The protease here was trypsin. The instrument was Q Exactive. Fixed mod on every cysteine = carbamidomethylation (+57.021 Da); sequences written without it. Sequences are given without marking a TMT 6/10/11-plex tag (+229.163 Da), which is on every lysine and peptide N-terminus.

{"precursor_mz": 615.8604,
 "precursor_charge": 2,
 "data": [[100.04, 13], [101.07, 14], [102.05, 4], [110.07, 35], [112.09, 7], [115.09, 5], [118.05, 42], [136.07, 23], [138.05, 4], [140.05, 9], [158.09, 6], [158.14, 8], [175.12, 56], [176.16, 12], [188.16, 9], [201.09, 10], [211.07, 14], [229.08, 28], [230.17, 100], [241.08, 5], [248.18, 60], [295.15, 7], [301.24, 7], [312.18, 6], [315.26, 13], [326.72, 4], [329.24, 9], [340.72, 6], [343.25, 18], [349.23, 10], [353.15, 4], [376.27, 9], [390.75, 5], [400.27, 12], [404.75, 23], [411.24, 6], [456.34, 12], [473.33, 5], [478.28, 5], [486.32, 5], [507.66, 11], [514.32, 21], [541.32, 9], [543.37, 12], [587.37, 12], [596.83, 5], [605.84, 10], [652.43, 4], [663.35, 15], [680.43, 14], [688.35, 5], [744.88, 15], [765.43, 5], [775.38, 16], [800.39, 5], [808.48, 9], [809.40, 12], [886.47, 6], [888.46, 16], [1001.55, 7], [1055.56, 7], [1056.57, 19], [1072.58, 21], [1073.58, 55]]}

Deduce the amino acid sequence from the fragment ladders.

The uncharged mass of the precursor at m/z 615.8604 (2+) is 1229.706 Da.

In the y series, reading runs from the C-terminus and begins at water plus a proton (19.018):
y1 175.12: +156.10 = R
y(n) 688.35: +513.23 = unidentified residues
y(n) 775.38: +87.03 = S
y(n) 888.46: +113.08 = L/I
Whole peptide (MH+) minus the last y ion: 342.25 = L/I with the terminal +229.16

We read the b series from the N-terminus, starting from a proton (1.007):
b1 343.25: +342.24 = L/I with the terminal +229.16
b2 456.34: +113.09 = L/I
b3 543.37: +87.03 = S
b4 680.43: +137.06 = H
b5 808.48: +128.05 = Q
Spacing between the final b ion and MH+ minus water: 404.22 = unidentified residues

From b 808.48, y 175.12 and the neutral mass: 248.12 = tentatively F + T, order unknown

So far the sequence reads LLSHQ(248.12 Da)R, with masses in place of the unread parts. Each L may be isoleucine.

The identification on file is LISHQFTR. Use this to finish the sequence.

248.12 Da is FT, whose residues add up to 248.116.
Its calculated mass is 1229.708 Da, and the precursor gives 1229.706.

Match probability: 99%
Ion assignments: 101.07 = immonium Q, 110.07 = immonium H, 112.09 = immonium R-17, 158.09 = y1-17, 175.12 = y1, 230.17 = tag ion, 315.26 = a1, 340.72 = b4(2+), 343.25 = b1, 353.15 = int SHQ, 404.75 = b5(2+), 456.34 = b2, 478.28 = b6(2+), 543.37 = b3, 680.43 = b4, 688.35 = y5, 775.38 = y6, 808.48 = b5, 888.46 = y7